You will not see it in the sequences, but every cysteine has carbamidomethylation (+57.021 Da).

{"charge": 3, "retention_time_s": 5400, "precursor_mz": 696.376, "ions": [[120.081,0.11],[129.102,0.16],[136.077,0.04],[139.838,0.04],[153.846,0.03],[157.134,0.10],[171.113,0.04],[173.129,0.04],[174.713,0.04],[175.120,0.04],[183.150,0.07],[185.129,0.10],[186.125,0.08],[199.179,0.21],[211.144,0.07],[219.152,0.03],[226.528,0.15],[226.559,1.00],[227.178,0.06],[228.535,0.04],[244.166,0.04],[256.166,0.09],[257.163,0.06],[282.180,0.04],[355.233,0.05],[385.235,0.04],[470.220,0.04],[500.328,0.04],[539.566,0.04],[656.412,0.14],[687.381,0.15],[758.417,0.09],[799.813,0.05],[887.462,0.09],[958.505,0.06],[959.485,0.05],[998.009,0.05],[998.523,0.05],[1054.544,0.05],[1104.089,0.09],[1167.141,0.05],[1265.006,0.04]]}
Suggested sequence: ALAVAADATVFVAEAGGVEAVR (90%)
Formula: C92H151N25O30; Calculated mass: 2086.1059 Da; Intensity explained: 24%; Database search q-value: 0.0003; Protein match: Anaphase-promoting complex subunit 4-like WD40 domain-containing protein (FOMPIDRAFT_1023695, S8FGL1); Order taken from the database: A1-L2, A5-V12, G16-V21
Explained peaks: 120.081 Imm-F; 157.134 a2+; 175.120 y1+; 185.129 b2+; 256.166 b3+; 257.163 y2-NH3+; 355.233 b4+; 687.381 y7+; 758.417 y8+; 887.462 y9+; 958.505 y10+

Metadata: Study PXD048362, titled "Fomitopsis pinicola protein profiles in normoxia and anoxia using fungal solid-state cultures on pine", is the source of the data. organism=Fomitopsis pinicola. The proteins were cleaved with trypsin. Spectra from Orbitrap Exploris 480.